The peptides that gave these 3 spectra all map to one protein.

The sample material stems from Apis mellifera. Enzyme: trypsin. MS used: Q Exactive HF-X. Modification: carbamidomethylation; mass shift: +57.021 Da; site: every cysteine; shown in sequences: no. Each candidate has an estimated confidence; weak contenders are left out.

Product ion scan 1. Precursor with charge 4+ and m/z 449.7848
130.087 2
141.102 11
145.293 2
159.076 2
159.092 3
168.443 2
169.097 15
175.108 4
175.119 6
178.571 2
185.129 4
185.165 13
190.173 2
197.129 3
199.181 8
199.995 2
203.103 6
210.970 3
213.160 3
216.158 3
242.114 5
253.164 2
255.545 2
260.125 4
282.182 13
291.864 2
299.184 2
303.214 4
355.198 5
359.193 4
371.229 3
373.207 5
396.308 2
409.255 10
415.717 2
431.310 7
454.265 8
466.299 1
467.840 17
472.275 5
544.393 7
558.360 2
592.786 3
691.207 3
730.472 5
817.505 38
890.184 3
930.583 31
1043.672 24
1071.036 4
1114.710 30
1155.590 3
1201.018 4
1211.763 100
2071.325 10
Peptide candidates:
- VLTTGLPALISWIKRK (near certain, 99%)
Annotated peaks: y(10) (1211.763), y(6) (817.505), y(7) (930.583), y(9) (1114.710), y(8) (1043.672), internal-PA (169.097), internal-LPA (282.182), a(2) (185.165), internal-PA-CO (141.102), y(6)^2 (409.255), b(5)-H2O (454.265), y(3) (431.310), y(4) (544.393), internal-TT (203.103), internal-LTTG (373.207), y(5) (730.472), internal-TTG-H2O (242.114), b(5) (472.275), internal-TTG (260.125), y(2) (303.214), internal-TT-CO (175.108), internal-AL (185.129), Imm-W (159.092), b(2) (213.160), y(3)^2 (216.158), internal-TG (159.076), y(1)-NH3 (130.087)

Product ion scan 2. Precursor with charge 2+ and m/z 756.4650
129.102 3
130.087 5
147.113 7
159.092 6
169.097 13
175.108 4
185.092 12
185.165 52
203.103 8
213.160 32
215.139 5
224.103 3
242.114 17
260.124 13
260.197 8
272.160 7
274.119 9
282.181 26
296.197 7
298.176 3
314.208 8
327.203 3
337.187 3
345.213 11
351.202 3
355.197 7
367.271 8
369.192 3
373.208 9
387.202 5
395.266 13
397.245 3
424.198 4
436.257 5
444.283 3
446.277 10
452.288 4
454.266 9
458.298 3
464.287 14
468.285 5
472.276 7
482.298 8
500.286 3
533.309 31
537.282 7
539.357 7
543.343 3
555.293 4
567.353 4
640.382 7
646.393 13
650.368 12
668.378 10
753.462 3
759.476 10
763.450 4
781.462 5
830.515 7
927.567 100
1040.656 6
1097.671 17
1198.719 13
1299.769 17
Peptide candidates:
- VLTTGLPALISWIK (near certain, 99%)
Annotated peaks: y(8) (927.567), a(2) (185.165), b(2) (213.160), y(4) (533.309), internal-LPA (282.181), y(12) (1299.769), y(10) (1097.671), internal-TTG-H2O (242.114), y(8)^2 (464.287), y(5) (646.393), internal-TTG (260.124), internal-PA (169.097), y(11) (1198.719), internal-LPAL (395.266), internal-TT-H2O (185.092), internal-PALISW (668.378), y(6) (759.476), y(3) (446.277), internal-SW (274.119), internal-LTTG (373.208), b(5)-H2O (454.266), y(2) (260.197), internal-PALIS (482.298), b(3) (314.208), internal-TT (203.103), b(3)-H2O (296.197), y(7) (830.515), b(5) (472.276), internal-TGL (272.160), y(1) (147.113), Imm-W (159.092), y(9) (1040.656), internal-LT (215.139), y(1)-NH3 (130.087), internal-ISW (387.202), b(6)-H2O (567.353), internal-TT-CO (175.108), internal-LISW (500.286), internal-ISW-H2O (369.192), b(4)-H2O (397.245), y(1)-H2O (129.102), a(5) (444.283)

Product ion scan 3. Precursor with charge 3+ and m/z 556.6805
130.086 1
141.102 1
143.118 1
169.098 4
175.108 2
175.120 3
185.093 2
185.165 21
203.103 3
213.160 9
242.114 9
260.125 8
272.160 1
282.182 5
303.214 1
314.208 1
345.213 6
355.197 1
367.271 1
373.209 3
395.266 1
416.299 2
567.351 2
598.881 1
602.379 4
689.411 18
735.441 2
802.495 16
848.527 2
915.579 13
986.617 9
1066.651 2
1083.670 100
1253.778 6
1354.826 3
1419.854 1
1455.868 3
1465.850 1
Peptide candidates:
- VLTTGLPALISWIKR (near certain, 99%)
Annotated peaks: y(9) (1083.670), a(2) (185.165), y(5) (689.411), y(6) (802.495), y(7) (915.579), b(2) (213.160), y(8) (986.617), internal-TTG-H2O (242.114), internal-TTG (260.125), y(5)^2 (345.213), y(11) (1253.778), internal-LPA (282.182), internal-PA (169.098), y(4) (602.379), y(13) (1455.868), internal-TT (203.103), y(12) (1354.826), y(1) (175.120), internal-LTTG (373.209), internal-TT-H2O (185.093), internal-TT-CO (175.108), y(3) (416.299), b(9)-H2O (848.527), b(11) (1066.651), b(8)-H2O (735.441), b(6)-H2O (567.351), y(10)^2 (598.881), internal-PA-CO (141.102), internal-LPAL (395.266), b(3) (314.208), internal-TGL (272.160), y(2) (303.214)

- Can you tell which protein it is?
  Melittin (MELT, P01501).

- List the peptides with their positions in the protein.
  VLTTGLPALISWIK (51-64), VLTTGLPALISWIKR (51-65), VLTTGLPALISWIKRK (51-66).

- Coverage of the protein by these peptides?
  23% of the protein: 16 of 70 residues.